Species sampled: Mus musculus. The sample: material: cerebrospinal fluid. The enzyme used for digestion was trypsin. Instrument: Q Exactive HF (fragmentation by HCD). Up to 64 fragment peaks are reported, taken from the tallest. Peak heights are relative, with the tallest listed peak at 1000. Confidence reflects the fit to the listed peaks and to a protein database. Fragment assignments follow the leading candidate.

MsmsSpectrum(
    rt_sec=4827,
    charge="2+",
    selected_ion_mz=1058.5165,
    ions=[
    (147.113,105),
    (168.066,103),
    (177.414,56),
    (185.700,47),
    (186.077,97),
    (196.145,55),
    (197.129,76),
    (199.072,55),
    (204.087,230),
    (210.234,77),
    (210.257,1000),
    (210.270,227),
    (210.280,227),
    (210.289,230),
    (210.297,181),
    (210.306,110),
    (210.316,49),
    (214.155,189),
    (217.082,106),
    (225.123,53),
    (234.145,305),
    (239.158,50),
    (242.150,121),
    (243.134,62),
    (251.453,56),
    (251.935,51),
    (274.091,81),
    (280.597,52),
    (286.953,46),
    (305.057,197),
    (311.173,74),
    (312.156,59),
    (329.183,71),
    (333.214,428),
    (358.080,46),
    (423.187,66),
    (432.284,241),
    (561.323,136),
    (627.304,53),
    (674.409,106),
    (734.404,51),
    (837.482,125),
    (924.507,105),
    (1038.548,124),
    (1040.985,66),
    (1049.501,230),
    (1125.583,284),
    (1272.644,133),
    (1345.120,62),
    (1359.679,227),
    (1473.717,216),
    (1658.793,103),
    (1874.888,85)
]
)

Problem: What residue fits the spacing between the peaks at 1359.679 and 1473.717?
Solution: Spacing 114.038 -> asparagine (N), residue mass 114.043.

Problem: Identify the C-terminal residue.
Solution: Lysine, K.

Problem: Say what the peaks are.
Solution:
ion	m/z
y1	147.113
y2	234.145
y3	333.214
y4	432.284
y5	561.323
y6	674.409
y7	837.482
y8	924.507
y9	1038.548
y10	1125.583
y11	1272.644
y12	1359.679
y13	1473.717
y15	1658.793
y17	1874.888
b2	242.150
b3	329.183
b2-17	225.123
b3-18	311.173
b3-17	312.156
a2	214.155
p-18^2	1049.501
internal-SE-18	199.072
internal-SE	217.082
internal-LE	243.134

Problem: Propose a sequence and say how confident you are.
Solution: {"QLSEGQNSFSNSYLEVVSK": "99%"}

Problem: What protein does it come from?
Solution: Expressed sequence AI182371 (AI182371, A2AS37), residues 99 to 117.

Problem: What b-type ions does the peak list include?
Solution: b2 and b3.